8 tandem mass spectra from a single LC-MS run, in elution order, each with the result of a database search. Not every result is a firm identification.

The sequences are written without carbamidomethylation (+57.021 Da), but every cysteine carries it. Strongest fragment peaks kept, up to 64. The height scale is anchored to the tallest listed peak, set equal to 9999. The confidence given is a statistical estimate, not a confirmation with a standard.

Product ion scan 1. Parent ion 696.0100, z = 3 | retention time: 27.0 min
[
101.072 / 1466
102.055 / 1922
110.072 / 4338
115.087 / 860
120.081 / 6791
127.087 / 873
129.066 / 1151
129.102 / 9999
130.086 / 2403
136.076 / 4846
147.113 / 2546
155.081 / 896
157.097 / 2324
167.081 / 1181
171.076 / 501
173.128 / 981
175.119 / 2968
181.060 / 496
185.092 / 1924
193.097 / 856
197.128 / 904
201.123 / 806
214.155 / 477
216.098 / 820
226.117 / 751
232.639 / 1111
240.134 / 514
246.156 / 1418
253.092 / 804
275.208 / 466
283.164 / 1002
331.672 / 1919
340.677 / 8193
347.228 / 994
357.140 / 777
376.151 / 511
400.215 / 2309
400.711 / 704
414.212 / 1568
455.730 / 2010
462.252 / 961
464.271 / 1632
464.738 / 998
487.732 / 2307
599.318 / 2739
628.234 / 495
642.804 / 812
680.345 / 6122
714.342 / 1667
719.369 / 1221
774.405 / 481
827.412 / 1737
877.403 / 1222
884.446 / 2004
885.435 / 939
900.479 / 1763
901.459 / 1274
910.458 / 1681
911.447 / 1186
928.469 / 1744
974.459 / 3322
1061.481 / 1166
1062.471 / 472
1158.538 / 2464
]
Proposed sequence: ARVHTDFTPSPYDHDSLK
Confidence: very likely
Precursor mass error: +8.0 ppm
Precursor neutral mass: 2085.008 Da
Ions assigned:
ion	m/z
imm(H)	110.072
imm(F)	120.081
y1-H2O	129.102
y1-NH3	130.086
imm(Y)	136.076
y1	147.113
internal PS-CO	157.097
internal PS-H2O	167.081
internal SL-CO	173.128
internal PS	185.092
internal SL	201.123
b4^2	232.639
internal DH	253.092
b5^2	283.164
b6-H2O^2	331.672
b6^2	340.677
y3	347.228
internal PYD	376.151
b7^2	414.212
b8-H2O^2	455.730
y4	462.252
b4	464.271
b8^2	464.738
y8^2	487.732
y5	599.318
internal PYDHD	628.234
b6	680.345
y6	714.342
b7	827.412
y7	877.403
b8-H2O	910.458
b8-NH3	911.447
b8	928.469
y8	974.459
y9	1061.481
y10	1158.538

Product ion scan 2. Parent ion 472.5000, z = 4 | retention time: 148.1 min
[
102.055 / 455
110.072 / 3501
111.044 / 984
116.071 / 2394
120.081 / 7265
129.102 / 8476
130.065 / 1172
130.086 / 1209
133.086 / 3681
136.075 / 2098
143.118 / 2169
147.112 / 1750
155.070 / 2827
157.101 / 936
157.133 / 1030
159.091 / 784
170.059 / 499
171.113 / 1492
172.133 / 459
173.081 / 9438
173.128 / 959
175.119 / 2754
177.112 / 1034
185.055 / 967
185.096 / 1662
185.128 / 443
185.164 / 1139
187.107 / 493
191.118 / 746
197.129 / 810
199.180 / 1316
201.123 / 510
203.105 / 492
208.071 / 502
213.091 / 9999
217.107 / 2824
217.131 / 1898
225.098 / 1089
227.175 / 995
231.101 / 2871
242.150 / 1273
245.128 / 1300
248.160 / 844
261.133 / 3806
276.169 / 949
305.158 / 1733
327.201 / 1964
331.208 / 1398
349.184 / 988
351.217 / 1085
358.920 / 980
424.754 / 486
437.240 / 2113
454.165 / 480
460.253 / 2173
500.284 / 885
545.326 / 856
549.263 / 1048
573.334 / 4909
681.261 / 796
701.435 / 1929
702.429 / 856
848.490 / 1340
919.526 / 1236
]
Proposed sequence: DN[Deamidated]SHPFVGLAFKLEVGR
Confidence: very likely
Precursor mass error: +1.2 ppm
Precursor neutral mass: 1885.971 Da
Ions assigned:
ion	m/z
imm(E)	102.055
imm(H)	110.072
imm(F)	120.081
y1	175.119
internal GLA	242.150
y3	331.208
y6^2	351.217
y7^2	424.754
y4	460.253
y10^2	545.326
y5	573.334
b6-H2O	681.261
y6	701.435
y7	848.490
y8	919.526

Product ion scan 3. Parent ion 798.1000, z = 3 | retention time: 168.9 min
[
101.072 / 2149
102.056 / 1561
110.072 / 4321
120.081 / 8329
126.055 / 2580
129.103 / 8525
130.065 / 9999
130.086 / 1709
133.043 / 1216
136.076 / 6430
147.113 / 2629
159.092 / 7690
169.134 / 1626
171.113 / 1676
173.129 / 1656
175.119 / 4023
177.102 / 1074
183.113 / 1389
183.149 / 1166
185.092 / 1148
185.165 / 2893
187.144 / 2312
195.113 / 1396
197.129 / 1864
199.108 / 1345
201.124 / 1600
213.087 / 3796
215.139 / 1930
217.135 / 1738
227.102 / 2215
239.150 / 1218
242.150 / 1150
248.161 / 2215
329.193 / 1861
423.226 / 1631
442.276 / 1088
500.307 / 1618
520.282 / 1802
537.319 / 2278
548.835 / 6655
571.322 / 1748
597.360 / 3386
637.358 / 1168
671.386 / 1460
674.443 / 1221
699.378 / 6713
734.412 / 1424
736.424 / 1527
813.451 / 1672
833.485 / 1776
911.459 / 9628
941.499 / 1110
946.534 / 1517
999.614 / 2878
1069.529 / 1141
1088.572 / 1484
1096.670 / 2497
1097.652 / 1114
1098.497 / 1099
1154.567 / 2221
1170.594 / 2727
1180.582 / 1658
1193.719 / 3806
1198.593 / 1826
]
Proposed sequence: VREVSQPDWTPPPEVTLVLTK via the M+1 peak
Confidence: very likely
Precursor neutral mass: 2391.278 Da (M+1 peak)
Ions assigned:
ion	m/z
imm(Q)	101.072
imm(E)	102.056
y1-H2O	129.103
y1-NH3	130.086
y1	147.113
imm(W)	159.092
b2-NH3	239.150
y2	248.161
internal PPEV	423.226
y9^2	500.307
y10^2	548.835
b5	571.322
y11^2	597.360
internal PPEVTL	637.358
a6	671.386
y6	674.443
b6	699.378
b8	911.459
y9	999.614
y10	1096.670
a10	1170.594
b10-H2O	1180.582
y11	1193.719
b10	1198.593

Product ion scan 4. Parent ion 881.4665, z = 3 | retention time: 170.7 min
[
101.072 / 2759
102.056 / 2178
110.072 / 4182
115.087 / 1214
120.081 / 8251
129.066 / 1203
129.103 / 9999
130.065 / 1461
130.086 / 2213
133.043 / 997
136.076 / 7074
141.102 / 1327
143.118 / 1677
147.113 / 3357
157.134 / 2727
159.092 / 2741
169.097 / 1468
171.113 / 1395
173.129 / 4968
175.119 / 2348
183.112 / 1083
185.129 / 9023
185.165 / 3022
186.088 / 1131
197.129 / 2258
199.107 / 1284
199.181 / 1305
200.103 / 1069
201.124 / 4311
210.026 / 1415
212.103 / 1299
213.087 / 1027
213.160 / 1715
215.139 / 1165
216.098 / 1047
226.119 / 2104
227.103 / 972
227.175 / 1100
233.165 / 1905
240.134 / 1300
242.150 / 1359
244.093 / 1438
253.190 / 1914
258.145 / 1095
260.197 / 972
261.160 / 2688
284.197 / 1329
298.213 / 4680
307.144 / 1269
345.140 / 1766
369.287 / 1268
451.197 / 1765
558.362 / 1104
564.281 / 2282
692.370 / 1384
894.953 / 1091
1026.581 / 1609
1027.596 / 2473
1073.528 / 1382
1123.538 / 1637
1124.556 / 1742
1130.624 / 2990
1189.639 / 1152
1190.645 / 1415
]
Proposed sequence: LALVTGGEIASTFDHPELVKLGSCK
Confidence: very likely
Precursor mass error: -0.3 ppm
Precursor neutral mass: 2641.378 Da
Ions assigned:
ion	m/z
imm(E)	102.056
imm(H)	110.072
imm(F)	120.081
y1-H2O	129.103
y1-NH3	130.086
imm(C(cam))	133.043
y1	147.113
a2	157.134
b2	185.129
internal TGG	216.098
internal VTG-H2O	240.134
internal GGE	244.093
internal VTG	258.145
internal ALV	284.197
b3	298.213
y2	307.144
internal TGGE	345.140
y4	451.197
y5	564.281
y6	692.370
y16^2	894.953
y10	1130.624

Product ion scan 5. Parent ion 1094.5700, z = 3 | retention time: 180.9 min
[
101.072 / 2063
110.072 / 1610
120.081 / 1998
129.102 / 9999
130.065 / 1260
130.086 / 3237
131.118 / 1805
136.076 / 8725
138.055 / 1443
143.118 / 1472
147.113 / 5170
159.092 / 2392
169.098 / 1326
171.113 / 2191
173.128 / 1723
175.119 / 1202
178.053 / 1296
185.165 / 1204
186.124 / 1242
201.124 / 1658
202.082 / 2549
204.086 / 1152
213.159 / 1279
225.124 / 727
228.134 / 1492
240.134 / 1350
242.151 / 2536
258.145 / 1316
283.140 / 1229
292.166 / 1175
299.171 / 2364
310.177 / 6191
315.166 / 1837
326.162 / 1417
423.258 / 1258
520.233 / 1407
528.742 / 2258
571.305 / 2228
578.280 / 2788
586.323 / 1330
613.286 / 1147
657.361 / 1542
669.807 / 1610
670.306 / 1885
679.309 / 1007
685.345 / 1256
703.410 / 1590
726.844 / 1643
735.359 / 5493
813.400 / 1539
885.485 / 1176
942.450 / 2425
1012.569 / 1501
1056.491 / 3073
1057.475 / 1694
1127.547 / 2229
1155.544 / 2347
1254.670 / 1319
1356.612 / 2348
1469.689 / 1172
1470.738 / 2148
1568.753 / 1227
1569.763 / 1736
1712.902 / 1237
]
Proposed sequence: WRVENQENVSNLVIEDTELKQVAYIYK via the M+1 peak
Confidence: very likely
Precursor neutral mass: 3280.688 Da (M+1 peak)
Ions assigned:
ion	m/z
imm(Q)	101.072
y1-H2O	129.102
y1-NH3	130.086
imm(Y)	136.076
internal VA-CO	143.118
y1	147.113
imm(W)	159.092
internal VA	171.113
internal LV-CO	185.165
internal SN	202.082
internal LV	213.159
internal NL	228.134
y2-H2O	292.166
internal QVA	299.171
y2	310.177
internal SNL	315.166
b2-NH3	326.162
y3	423.258
b8-NH3^2	520.233
b8^2	528.742
b4	571.305
b9^2	578.280
y4	586.323
b10-NH3^2	613.286
y5	657.361
b11-H2O^2	669.807
b11-NH3^2	670.306
b5	685.345
b12-NH3^2	726.844
b12^2	735.359
b6	813.400
b7	942.450
y8	1012.569
b8	1056.491
b9	1155.544
b11	1356.612
b12	1469.689
b13	1568.753
b13 M+1	1569.763
y14	1712.902

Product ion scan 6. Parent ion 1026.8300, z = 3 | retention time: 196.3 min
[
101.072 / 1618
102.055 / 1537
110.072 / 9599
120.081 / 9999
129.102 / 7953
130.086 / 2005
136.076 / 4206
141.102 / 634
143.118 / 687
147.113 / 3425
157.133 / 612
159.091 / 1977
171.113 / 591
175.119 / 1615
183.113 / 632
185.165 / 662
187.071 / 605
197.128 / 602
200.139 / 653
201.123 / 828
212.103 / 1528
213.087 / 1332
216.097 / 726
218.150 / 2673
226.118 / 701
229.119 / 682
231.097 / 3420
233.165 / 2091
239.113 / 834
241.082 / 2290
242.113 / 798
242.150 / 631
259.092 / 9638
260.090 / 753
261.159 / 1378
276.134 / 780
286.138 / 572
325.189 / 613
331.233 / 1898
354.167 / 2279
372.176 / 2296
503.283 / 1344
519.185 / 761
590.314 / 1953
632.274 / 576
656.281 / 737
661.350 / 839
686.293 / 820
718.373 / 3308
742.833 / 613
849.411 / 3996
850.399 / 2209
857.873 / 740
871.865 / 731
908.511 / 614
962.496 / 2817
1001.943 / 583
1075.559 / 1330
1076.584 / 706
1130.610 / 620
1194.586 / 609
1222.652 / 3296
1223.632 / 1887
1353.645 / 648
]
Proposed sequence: EELFQGDAFHQSDTHIFIIMGASGDLAK via the M+1 peak
Confidence: very likely
Precursor neutral mass: 3077.468 Da (M+1 peak)
Ions assigned:
ion	m/z
imm(Q)	101.072
a1	102.055
imm(H)	110.072
imm(F)	120.081
y1-H2O	129.102
y1-NH3	130.086
y1	147.113
internal DA	187.071
y2-H2O	200.139
y2-NH3	201.123
internal QS	216.097
y2	218.150
internal DL	229.119
a2	231.097
internal LF-CO	233.165
internal TH	239.113
b2-H2O	241.082
b2	259.092
internal LF	261.159
internal FQ	276.134
internal GDL	286.138
y3	331.233
b3-H2O	354.167
b3	372.176
y5	503.283
y6	590.314
y7	661.350
y8	718.373
y9	849.411
b15^2	871.865
y10	962.496
b17^2	1001.943
y12	1222.652
y25^2	1353.645

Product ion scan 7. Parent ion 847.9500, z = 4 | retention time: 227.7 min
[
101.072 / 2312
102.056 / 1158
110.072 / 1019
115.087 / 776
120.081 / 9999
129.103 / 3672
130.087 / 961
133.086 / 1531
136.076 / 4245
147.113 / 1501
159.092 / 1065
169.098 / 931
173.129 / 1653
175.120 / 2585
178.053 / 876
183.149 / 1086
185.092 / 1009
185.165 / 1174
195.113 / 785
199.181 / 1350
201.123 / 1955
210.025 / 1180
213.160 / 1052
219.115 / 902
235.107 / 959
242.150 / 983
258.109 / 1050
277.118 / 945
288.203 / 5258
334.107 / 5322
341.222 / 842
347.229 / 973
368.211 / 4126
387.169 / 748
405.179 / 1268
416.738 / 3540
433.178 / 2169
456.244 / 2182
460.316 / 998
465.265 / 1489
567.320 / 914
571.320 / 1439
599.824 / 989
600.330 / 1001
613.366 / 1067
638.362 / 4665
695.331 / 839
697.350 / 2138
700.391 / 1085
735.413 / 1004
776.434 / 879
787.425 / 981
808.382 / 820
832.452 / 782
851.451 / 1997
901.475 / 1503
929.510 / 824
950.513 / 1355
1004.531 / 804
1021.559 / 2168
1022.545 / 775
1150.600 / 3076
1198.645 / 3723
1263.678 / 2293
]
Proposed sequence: ALRPEAPPPPPPAFSFQEFLPSLNSSPLDIR via the M+1 peak
Confidence: very likely
Precursor neutral mass: 3387.771 Da (M+1 peak)
Ions assigned:
ion	m/z
imm(Q)	101.072
imm(E)	102.056
imm(F)	120.081
y1	175.120
y2	288.203
b7^2	368.211
internal FQE	405.179
b8^2	416.738
b9^2	465.265
b5	567.320
y11^2	599.824
y11^2 M+1	600.330
y5	613.366
b6	638.362
y6	700.391
b7	735.413
y7	787.425
b8	832.452
y8	901.475
b9	929.510
y11	1198.645

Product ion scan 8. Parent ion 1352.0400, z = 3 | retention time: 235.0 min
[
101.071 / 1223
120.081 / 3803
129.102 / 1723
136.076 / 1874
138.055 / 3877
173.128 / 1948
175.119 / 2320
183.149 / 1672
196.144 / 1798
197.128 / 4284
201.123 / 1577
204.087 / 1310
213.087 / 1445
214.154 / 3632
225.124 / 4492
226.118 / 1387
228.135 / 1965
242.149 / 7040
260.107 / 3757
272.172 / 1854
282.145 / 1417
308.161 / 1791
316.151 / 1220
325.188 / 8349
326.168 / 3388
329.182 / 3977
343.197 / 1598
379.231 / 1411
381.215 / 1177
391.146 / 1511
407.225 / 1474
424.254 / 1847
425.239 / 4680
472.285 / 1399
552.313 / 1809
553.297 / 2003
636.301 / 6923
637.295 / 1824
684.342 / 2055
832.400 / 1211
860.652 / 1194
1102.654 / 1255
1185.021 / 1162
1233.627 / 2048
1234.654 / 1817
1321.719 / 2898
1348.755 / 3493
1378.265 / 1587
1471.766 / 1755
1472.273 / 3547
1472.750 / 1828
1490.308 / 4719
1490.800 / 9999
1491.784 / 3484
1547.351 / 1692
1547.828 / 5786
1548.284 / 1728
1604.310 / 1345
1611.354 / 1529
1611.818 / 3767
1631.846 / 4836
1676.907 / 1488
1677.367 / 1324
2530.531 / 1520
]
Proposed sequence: QLTVQMMQNPQILAALQ[Deamidated]ERLDGLVETPTGYIESLPR
Confidence: likely
Not ruled out: QLTVQMMQN[Deamidated]PQILAALQERLDGLVETPTGYIESLPR - long shot; QLTVQMMQNPQ[Deamidated]ILAALQERLDGLVETPTGYIESLPR - long shot
Precursor neutral mass: 4053.098 Da
Ions assigned for the leading candidate:
ion	m/z
a1	101.071
imm(Y)	136.076
internal TV-CO	173.128
y1	175.119
internal TV	201.123
a2	214.154
b2-NH3	225.124
internal PQ	226.118
y4-NH3^2	228.135
b2	242.149
internal QM	260.107
y2	272.172
b3-H2O	325.188
b3-NH3	326.168
internal TVQ	329.182
b3	343.197
internal QMM	391.146
b4-H2O	424.254
b4-NH3	425.239
y4	472.285
b5-H2O	552.313
b5-NH3	553.297
b6-NH3	684.342
b7	832.400
y11	1233.627
y24^2	1321.719
y25^2	1378.265
y27^2	1490.800
y28^2	1547.828
y15	1631.846
y30^2	1677.367

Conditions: The sample comes from Homo sapiens. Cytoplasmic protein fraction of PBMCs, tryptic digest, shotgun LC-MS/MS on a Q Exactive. Recorded for this sample: material: peripheral blood mononuclear cells; treatment: inflammatory stimulation plus dexamethasone; extract: cytoplasmic proteins. The proteins had been digested by trypsin. Fragmentation = HCD.